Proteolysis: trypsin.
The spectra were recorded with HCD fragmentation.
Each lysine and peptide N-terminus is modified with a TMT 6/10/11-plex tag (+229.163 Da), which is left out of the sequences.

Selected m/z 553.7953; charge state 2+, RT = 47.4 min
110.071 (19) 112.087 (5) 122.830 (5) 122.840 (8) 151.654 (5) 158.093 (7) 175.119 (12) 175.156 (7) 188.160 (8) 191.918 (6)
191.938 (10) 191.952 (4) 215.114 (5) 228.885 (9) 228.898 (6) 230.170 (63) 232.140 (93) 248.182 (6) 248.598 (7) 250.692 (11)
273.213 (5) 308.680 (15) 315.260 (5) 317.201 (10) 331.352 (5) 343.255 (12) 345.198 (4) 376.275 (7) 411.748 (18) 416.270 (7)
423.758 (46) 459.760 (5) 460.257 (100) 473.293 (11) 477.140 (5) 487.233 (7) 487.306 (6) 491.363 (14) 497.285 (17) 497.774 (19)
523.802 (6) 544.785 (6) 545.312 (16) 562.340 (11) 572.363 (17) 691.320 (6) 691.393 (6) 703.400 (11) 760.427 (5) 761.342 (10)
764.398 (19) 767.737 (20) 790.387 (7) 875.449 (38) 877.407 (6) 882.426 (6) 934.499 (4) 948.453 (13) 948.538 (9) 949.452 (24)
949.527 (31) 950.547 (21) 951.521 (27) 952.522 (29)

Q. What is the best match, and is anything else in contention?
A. SVGVMGDGR
Conf.: very high

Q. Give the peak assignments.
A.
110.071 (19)[unassigned] 112.087 (5)[immonium R-NH3] 122.830 (5)[unassigned] 122.840 (8)[unassigned] 151.654 (5)[unassigned] 158.093 (7)[y1-NH3] 175.119 (12)[y1] 175.156 (7)[unassigned] 188.160 (8)[unassigned] 191.918 (6)[unassigned]
191.938 (10)[unassigned] 191.952 (4)[unassigned] 215.114 (5)[y2-NH3] 228.885 (9)[unassigned] 228.898 (6)[unassigned] 230.170 (63)[tag ion] 232.140 (93)[y2] 248.182 (6)[unassigned] 248.598 (7)[unassigned] 250.692 (11)[unassigned]
273.213 (5)[unassigned] 308.680 (15)[unassigned] 315.260 (5)[unassigned] 317.201 (10)[b1] 331.352 (5)[unassigned] 343.255 (12)[unassigned] 345.198 (4)[unassigned] 376.275 (7)[unassigned] 411.748 (18)[unassigned] 416.270 (7)[b2]
423.758 (46)[unassigned] 459.760 (5)[unassigned] 460.257 (100)[unassigned] 473.293 (11)[b3] 477.140 (5)[unassigned] 487.233 (7)[unassigned] 487.306 (6)[unassigned] 491.363 (14)[unassigned] 497.285 (17)[unassigned] 497.774 (19)[unassigned]
523.802 (6)[unassigned] 544.785 (6)[prec-H2O(2+)] 545.312 (16)[unassigned] 562.340 (11)[unassigned] 572.363 (17)[b4] 691.320 (6)[y7] 691.393 (6)[unassigned] 703.400 (11)[b5] 760.427 (5)[b6] 761.342 (10)[unassigned]
764.398 (19)[unassigned] 767.737 (20)[unassigned] 790.387 (7)[y8] 875.449 (38)[b7] 877.407 (6)[unassigned] 882.426 (6)[unassigned] 934.499 (4)[unassigned] 948.453 (13)[unassigned] 948.538 (9)[unassigned] 949.452 (24)[unassigned]
949.527 (31)[unassigned] 950.547 (21)[unassigned] 951.521 (27)[unassigned] 952.522 (29)[unassigned]